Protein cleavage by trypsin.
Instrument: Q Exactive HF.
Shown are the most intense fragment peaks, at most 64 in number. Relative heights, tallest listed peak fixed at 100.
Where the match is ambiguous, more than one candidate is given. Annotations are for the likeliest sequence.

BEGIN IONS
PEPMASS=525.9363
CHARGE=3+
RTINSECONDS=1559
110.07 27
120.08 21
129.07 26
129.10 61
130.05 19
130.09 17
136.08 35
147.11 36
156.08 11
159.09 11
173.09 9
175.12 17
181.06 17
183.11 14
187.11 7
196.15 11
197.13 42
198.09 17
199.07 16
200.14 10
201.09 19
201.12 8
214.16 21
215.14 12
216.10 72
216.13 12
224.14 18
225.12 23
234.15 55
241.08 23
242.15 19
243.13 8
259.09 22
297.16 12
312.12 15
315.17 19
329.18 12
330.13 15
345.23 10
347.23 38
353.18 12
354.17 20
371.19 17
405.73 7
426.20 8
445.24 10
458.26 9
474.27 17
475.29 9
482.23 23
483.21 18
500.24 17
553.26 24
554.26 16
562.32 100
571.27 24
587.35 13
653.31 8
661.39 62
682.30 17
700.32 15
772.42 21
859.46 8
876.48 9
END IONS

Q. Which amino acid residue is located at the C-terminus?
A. Residue: lysine (K).

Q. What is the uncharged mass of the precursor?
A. The neutral mass is 1574.787 Da, from (m/z − 1.00728) × 3.

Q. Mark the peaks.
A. {"y1-H2O": 129.10, "y1-NH3": 130.09, "y1": 147.11, "internal EA-CO": 173.09, "internal LS-H2O": 183.11, "internal VS": 187.11, "internal SQ-H2O": 198.09, "internal EA": 201.09, "internal LS": 201.12, "a2": 214.16, "internal LE-CO": 215.14, "internal SQ": 216.10, "y2-H2O": 216.13, "b2-H2O": 224.14, "b2-NH3": 225.12, "y2": 234.15, "internal EE-H2O": 241.08, "b2": 242.15, "internal LE": 243.13, "internal EE": 259.09, "internal SQV-H2O": 297.16, "internal EEA-H2O": 312.12, "internal SQV": 315.17, "internal SQL": 329.18, "internal EEA": 330.13, "y3": 347.23, "b3-H2O": 353.18, "b3-NH3": 354.17, "b3": 371.19, "y4-NH3": 458.26, "y4": 475.29, "b4-H2O": 482.23, "b4-NH3": 483.21, "b4": 500.24, "b5-H2O": 553.26, "y5": 562.32, "b5": 571.27, "y6": 661.39, "b6-H2O": 682.30, "b6": 700.32, "y7-NH3": 772.42, "y8-NH3": 859.46, "y8": 876.48}

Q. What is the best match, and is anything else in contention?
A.
1. QLEEAESQVSQLSK (0.99)

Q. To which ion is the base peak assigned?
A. What appears at m/z 562.32 is y5, namely the last 5 residues (SQLSK), charge 1+.

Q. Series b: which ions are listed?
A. b2, b3, b4, b5 and b6.